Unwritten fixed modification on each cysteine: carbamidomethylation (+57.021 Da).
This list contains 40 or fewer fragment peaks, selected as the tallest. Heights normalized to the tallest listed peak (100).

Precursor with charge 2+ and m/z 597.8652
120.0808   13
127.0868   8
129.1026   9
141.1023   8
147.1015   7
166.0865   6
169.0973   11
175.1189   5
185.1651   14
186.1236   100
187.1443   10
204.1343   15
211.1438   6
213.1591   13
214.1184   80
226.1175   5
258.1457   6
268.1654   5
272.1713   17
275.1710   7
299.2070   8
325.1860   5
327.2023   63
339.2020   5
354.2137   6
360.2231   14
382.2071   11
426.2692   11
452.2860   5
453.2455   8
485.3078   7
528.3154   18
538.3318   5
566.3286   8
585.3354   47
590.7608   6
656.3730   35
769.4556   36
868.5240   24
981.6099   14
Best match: NVLVLAGPAGVGK
Probability: 99%
Chemical formula: C54H95N15O15 | Calculated mass: 1193.7132 Da | Mass error: +2.2 ppm | Intensity explained: 80% | Backbone bonds with an ion: 8 of 12 | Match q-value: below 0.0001 | Protein match: adenylate kinase (CHLRE_12g519950v5, A0A2K3D425) | Protein's organism: Chlamydomonas reinhardtii | Precursor neutral mass: 1193.716 Da | Residues whose order the peaks leave open: N1-V2, P8-A9, G10-V11, G12-K13
Ions assigned: 204.1343 y2 +GK | 360.2231 y4 +GV | 528.3154 y6 +PA | 585.3354 y7 +G | 656.3730 y8 +A | 769.4556 y9 +L | 868.5240 y10 +V | 981.6099 y11 +L | 214.1184 b2 +NV | 327.2023 b3 +L | 426.2692 b4 +V | 129.1026 y1-H2O | 186.1236 a2 | 299.2070 a3 | 141.1023 int PA-CO | 169.0973 int PA | 185.1651 int VL-CO | 213.1591 int VL | 226.1175 int AGP | 325.1860 int PAGV | 339.2020 int LAGP | 382.2071 int PAGVG

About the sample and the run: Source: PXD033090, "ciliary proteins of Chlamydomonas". The sample was prepared from Chlamydomonas reinhardtii. Sample conditions: strain: 21gr (CC-1690, mt+); genotype: wild type; material: cilia. The protease here was trypsin. Instrument and fragmentation method: Q Exactive HF, HCD.